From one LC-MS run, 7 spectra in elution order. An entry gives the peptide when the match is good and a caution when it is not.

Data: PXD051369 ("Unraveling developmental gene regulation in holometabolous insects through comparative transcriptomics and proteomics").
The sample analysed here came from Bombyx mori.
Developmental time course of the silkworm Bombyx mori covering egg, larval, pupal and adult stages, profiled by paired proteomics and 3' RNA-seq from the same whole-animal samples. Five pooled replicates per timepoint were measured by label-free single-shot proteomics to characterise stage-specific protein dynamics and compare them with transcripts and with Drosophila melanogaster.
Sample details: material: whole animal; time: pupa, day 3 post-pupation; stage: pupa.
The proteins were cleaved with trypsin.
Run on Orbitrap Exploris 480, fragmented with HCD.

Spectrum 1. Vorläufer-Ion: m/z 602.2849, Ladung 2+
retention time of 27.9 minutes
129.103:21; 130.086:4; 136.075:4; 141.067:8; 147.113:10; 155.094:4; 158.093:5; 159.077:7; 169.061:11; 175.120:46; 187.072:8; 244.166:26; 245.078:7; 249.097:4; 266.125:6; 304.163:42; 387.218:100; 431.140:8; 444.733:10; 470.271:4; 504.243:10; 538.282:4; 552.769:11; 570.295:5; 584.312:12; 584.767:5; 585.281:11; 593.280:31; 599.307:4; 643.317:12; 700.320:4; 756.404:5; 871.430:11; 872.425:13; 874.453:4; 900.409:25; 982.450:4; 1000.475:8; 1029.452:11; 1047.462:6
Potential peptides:
* (+42.01)-GSEDIRAEER [good]
Monoisotopic mass: 1202.5527 Da | Protein: Myofilin variant A (778476, A0A8R2C704) | Protein positions: 31-40 | Neutral mass: 1202.555 Da | Order not fixed by the main ion series: I5-R6, A7-E8
Explained peaks:
129.103:21 (n/a); 130.086:4 (n/a); 136.075:4 (n/a); 141.067:8 (n/a); 147.113:10 (n/a); 155.094:4 (n/a); 158.093:5 (y1-17); 159.077:7 (a2); 169.061:11 (b2-18); 175.120:46 (y1); 187.072:8 (b2); 244.166:26 (n/a); 245.078:7 (int ED); 249.097:4 (n/a); 266.125:6 (n/a); 304.163:42 (y2); 387.218:100 (y6^2); 431.140:8 (b4); 444.733:10 (y7^2); 470.271:4 (int IRAE); 504.243:10 (y4); 538.282:4 (n/a); 552.769:11 (y9^2); 570.295:5 (n/a); 584.312:12 (n/a); 584.767:5 (n/a); 585.281:11 (n/a); 593.280:31 (p-18^2); 599.307:4 (n/a); 643.317:12 (y5-17); 700.320:4 (n/a); 756.404:5 (y6-17); 871.430:11 (y7-17); 872.425:13 (n/a); 874.453:4 (n/a); 900.409:25 (b8); 982.450:4 (n/a); 1000.475:8 (y8-17); 1029.452:11 (b9); 1047.462:6 (n/a)

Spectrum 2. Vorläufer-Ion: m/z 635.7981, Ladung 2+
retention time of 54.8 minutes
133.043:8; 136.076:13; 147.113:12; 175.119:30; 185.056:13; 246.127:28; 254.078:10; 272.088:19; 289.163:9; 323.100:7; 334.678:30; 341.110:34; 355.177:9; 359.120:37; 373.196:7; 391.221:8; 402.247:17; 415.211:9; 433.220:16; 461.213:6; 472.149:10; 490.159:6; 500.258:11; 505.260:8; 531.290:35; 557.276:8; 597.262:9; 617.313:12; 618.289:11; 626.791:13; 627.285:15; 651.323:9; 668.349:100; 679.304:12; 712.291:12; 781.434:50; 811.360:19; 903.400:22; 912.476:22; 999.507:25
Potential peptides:
* (+42.01)-DNSMIHELNR [good]
Monoisotopic mass: 1269.5772 Da | Neutral mass: 1269.582 Da | Order not fixed by the main ion series: none
Explained peaks:
133.043:8 (n/a); 136.076:13 (n/a); 147.113:12 (n/a); 175.119:30 (y1); 185.056:13 (n/a); 246.127:28 (n/a); 254.078:10 (b2-18); 272.088:19 (b2); 289.163:9 (y2); 323.100:7 (n/a); 334.678:30 (y5^2); 341.110:34 (b3-18); 355.177:9 (n/a); 359.120:37 (b3); 373.196:7 (n/a); 391.221:8 (y6^2); 402.247:17 (y3); 415.211:9 (n/a); 433.220:16 (n/a); 461.213:6 (n/a); 472.149:10 (b4-18); 490.159:6 (b4); 500.258:11 (y8^2); 505.260:8 (n/a); 531.290:35 (y4); 557.276:8 (y9^2); 597.262:9 (n/a); 617.313:12 (n/a); 618.289:11 (n/a); 626.791:13 (p-18^2); 627.285:15 (p-17^2); 651.323:9 (y5-17); 668.349:100 (y5); 679.304:12 (n/a); 712.291:12 (n/a); 781.434:50 (y6); 811.360:19 (n/a); 903.400:22 (n/a); 912.476:22 (y7); 999.507:25 (y8)

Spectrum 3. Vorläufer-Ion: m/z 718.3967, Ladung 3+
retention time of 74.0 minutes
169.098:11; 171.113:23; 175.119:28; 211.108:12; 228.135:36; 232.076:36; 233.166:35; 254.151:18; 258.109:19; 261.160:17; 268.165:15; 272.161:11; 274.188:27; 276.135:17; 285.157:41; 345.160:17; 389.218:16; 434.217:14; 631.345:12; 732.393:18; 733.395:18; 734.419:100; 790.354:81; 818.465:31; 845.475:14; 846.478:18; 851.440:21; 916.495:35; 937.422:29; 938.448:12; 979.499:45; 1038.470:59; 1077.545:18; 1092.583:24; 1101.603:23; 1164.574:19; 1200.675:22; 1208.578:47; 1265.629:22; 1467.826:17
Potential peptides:
* IFQEPAPGIVK(+57.02)NDQVVVSR [tentative]
Neutral mass: 2152.168 Da
Explained peaks:
169.098:11 (n/a); 171.113:23 (n/a); 175.119:28 (y1); 211.108:12 (n/a); 228.135:36 (n/a); 232.076:36 (n/a); 233.166:35 (a2); 254.151:18 (n/a); 258.109:19 (n/a); 261.160:17 (b2); 268.165:15 (int PGI); 272.161:11 (n/a); 274.188:27 (n/a); 276.135:17 (n/a); 285.157:41 (n/a); 345.160:17 (n/a); 389.218:16 (b3); 434.217:14 (n/a); 631.345:12 (n/a); 732.393:18 (n/a); 733.395:18 (n/a); 734.419:100 (y13^2); 790.354:81 (n/a); 818.465:31 (y15^2); 845.475:14 (n/a); 846.478:18 (n/a); 851.440:21 (n/a); 916.495:35 (y8); 937.422:29 (n/a); 938.448:12 (n/a); 979.499:45 (n/a); 1038.470:59 (n/a); 1077.545:18 (n/a); 1092.583:24 (n/a); 1101.603:23 (y9); 1164.574:19 (n/a); 1200.675:22 (y10); 1208.578:47 (n/a); 1265.629:22 (n/a); 1467.826:17 (y13)

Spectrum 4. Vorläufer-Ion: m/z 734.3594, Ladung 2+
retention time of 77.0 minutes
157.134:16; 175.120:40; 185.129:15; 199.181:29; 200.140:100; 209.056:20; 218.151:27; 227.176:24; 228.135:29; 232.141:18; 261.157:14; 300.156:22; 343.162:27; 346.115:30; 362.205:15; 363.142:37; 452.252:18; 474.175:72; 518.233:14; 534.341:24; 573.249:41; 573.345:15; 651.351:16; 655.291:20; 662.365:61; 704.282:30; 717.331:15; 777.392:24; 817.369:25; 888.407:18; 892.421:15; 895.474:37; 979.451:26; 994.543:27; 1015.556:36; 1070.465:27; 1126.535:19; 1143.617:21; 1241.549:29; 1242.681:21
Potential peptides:
* EGHQVMLAQSFAK with a sodium ion in place of a proton (+21.982 Da); the site is not settled [good]
Protein: Aspartate aminotransferase (732869, Q1HQC7) | Protein positions: 268-280 | Neutral mass: 1466.704 Da
Explained peaks:
157.134:16 (n/a); 175.120:40 (n/a); 185.129:15 (n/a); 199.181:29 (n/a); 200.140:100 (y2-18); 209.056:20 (b2); 218.151:27 (y2); 227.176:24 (n/a); 228.135:29 (n/a); 232.141:18 (n/a); 261.157:14 (n/a); 300.156:22 (n/a); 343.162:27 (n/a); 346.115:30 (b3); 362.205:15 (n/a); 363.142:37 (n/a); 452.252:18 (y4); 474.175:72 (b4); 518.233:14 (n/a); 534.341:24 (n/a); 573.249:41 (b5); 573.345:15 (n/a); 651.351:16 (y6); 655.291:20 (n/a); 662.365:61 (n/a); 704.282:30 (b6); 717.331:15 (n/a); 777.392:24 (n/a); 817.369:25 (b7); 888.407:18 (b8); 892.421:15 (n/a); 895.474:37 (y8); 979.451:26 (n/a); 994.543:27 (y9); 1015.556:36 (n/a); 1070.465:27 (n/a); 1126.535:19 (n/a); 1143.617:21 (n/a); 1241.549:29 (n/a); 1242.681:21 (n/a)

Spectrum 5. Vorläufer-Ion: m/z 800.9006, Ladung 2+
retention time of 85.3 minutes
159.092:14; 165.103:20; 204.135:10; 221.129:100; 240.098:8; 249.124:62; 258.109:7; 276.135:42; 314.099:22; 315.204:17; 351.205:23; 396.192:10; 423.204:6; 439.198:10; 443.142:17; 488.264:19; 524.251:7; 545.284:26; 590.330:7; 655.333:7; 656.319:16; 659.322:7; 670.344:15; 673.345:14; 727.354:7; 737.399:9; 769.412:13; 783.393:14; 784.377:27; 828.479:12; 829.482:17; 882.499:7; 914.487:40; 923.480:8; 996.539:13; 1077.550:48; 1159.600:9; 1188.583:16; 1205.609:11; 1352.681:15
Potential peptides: unidentified
Neutral mass: 1599.787 Da

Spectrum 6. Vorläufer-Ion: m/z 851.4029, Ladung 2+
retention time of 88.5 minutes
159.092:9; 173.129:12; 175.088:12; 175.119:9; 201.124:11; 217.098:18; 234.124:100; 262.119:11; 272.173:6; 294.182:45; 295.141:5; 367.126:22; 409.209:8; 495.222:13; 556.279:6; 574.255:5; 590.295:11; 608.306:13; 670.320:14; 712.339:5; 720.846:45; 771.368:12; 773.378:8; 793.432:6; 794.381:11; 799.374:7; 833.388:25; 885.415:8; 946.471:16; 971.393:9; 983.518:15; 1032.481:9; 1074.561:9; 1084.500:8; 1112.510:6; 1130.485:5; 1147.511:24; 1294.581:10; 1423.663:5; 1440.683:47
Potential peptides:
* NFPD(-18.01)GDKLYNFDFK [tentative]
* NFPDGD(-18.01)KLYNFDFK [tentative]
Localization is not certain.
Neutral mass: 1700.791 Da
Explained peaks (top candidate):
159.092:9 (n/a); 173.129:12 (n/a); 175.088:12 (n/a); 175.119:9 (n/a); 201.124:11 (n/a); 217.098:18 (n/a); 234.124:100 (a2); 262.119:11 (b2); 272.173:6 (n/a); 294.182:45 (y2); 295.141:5 (n/a); 367.126:22 (int PD(-18.01)GD); 409.209:8 (y3); 495.222:13 (int PD(-18.01)GDK); 556.279:6 (y4); 574.255:5 (n/a); 590.295:11 (n/a); 608.306:13 (int PD(-18.01)GDKL); 670.320:14 (y5); 712.339:5 (y12-17^2); 720.846:45 (y12^2); 771.368:12 (n/a); 773.378:8 (n/a); 793.432:6 (n/a); 794.381:11 (y13^2); 799.374:7 (n/a); 833.388:25 (y6); 885.415:8 (n/a); 946.471:16 (y7); 971.393:9 (n/a); 983.518:15 (n/a); 1032.481:9 (b9); 1074.561:9 (y8); 1084.500:8 (n/a); 1112.510:6 (n/a); 1130.485:5 (n/a); 1147.511:24 (n/a); 1294.581:10 (n/a); 1423.663:5 (y12-17); 1440.683:47 (y12)

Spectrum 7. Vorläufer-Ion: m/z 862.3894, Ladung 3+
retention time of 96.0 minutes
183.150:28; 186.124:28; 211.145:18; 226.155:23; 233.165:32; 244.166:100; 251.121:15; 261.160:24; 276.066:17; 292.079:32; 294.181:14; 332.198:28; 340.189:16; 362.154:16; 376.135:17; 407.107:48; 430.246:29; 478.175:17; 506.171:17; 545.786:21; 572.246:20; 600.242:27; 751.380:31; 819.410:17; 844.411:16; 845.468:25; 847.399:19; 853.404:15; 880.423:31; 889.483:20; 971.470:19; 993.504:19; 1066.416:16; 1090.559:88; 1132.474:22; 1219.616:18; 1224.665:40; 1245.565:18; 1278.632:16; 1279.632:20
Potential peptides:
* MC(+57.02)DVK(+57.02)PMM(+15.99)WNEPLETGYWPK [speculative]
* MC(+57.02)DVK(+57.02)PM(+15.99)MWNEPLETGYWPK [speculative]
Localization is not certain.
Neutral mass: 2584.146 Da
Explained peaks (top candidate):
183.150:28 (int PL-28); 186.124:28 (n/a); 211.145:18 (int PL); 226.155:23 (y2-18); 233.165:32 (n/a); 244.166:100 (y2); 251.121:15 (n/a); 261.160:24 (n/a); 276.066:17 (int C(+57.02)D); 292.079:32 (b2); 294.181:14 (n/a); 332.198:28 (n/a); 340.189:16 (int EPL); 362.154:16 (n/a); 376.135:17 (int PMM(+15.99)); 407.107:48 (b3); 430.246:29 (y3); 478.175:17 (n/a); 506.171:17 (b4); 545.786:21 (y9^2); 572.246:20 (n/a); 600.242:27 (n/a); 751.380:31 (y6); 819.410:17 (n/a); 844.411:16 (n/a); 845.468:25 (n/a); 847.399:19 (n/a); 853.404:15 (n/a); 880.423:31 (y7); 889.483:20 (n/a); 971.470:19 (n/a); 993.504:19 (y8); 1066.416:16 (b8); 1090.559:88 (y9); 1132.474:22 (n/a); 1219.616:18 (n/a); 1224.665:40 (n/a); 1245.565:18 (n/a); 1278.632:16 (n/a); 1279.632:20 (n/a)